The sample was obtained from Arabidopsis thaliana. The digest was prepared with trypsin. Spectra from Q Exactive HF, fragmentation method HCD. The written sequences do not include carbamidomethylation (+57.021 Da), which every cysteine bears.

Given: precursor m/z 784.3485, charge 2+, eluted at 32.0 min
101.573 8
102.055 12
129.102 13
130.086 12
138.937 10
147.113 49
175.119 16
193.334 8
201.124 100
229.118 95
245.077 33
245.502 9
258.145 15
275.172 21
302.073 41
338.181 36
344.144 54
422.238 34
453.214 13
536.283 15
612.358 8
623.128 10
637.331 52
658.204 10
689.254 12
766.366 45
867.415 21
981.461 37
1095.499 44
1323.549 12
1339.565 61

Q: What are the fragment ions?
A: 147.113 y1 +K, 275.172 y2 +Q, 422.238 y3 +F, 536.283 y4 +N, 637.331 y5 +T, 766.366 y6 +E, 867.415 y7 +T, 981.461 y8 +N, 1095.499 y9 +N, 1339.565 y11 +DE, 229.118 b2 +VE, 344.144 b3 +D, 129.102 y1-H2O, 130.086 y1-NH3, 258.145 y2-NH3, 201.124 a2, 245.077 internal ED, 102.055 immonium E

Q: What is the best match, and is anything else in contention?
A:
1) VEDENNTETNFQK - firm, 99%

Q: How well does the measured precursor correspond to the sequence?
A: We calculate m/z 784.3472, so the error is +1.7 ppm.

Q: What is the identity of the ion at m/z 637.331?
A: m/z 637.331 = y5; the last 5 residues (TNFQK), charge 1+.